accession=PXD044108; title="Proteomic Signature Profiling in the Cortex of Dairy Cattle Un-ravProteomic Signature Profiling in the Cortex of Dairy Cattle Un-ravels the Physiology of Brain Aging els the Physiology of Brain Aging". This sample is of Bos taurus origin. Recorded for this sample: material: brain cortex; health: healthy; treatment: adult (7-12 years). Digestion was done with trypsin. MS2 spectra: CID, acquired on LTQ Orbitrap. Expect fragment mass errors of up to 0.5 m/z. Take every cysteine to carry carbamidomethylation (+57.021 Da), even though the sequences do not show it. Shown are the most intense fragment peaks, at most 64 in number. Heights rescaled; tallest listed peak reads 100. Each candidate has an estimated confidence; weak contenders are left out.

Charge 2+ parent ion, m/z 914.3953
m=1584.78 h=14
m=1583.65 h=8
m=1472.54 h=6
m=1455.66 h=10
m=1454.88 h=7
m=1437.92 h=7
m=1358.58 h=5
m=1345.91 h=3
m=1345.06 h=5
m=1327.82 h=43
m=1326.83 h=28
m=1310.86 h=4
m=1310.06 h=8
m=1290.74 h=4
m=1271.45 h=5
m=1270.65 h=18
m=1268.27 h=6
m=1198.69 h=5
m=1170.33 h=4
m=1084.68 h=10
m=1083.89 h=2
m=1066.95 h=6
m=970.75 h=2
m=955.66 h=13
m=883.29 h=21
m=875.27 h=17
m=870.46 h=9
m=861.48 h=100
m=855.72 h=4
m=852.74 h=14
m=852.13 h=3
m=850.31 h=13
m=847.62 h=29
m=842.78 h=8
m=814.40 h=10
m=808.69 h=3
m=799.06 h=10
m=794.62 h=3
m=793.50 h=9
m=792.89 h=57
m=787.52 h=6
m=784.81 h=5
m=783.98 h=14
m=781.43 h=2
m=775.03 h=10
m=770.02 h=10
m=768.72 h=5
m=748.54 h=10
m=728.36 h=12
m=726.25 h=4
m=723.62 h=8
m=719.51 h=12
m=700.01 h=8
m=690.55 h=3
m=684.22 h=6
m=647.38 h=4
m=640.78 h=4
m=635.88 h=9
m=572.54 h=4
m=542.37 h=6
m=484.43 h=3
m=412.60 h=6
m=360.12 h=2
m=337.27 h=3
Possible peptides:
1. QDEGKGEEREADQEHA, 0.99
Modified residues: none
Elemental formula: C71H110N24O33
Mass error: +5.1 ppm
Matched intensity: 40%
Bond coverage: 8 of 15
From protein: Neuromodulin (GAP43, P06836)
Residues: 227-242
Taxon: Bos taurus
Precursor neutral mass: 1826.776 Da
What each peak is: 484.43: y4; 955.66: y8; 1084.68: y9; 1270.65: y11; 635.88: y11^2+; 700.01: y12^2+; 1584.78: y14; 792.89: y14^2+; 850.31: y15^2+; 1472.54: b13; 781.43: y7-H2O; 719.51: y13-H2O^2+; 783.98: y14-H2O^2+; 726.25: b7-H2O; 1326.83: b12-H2O; 1327.82: b12-NH3; 1454.88: b13-H2O; 1583.65: b14-H2O; 1455.66: y13 or b13-NH3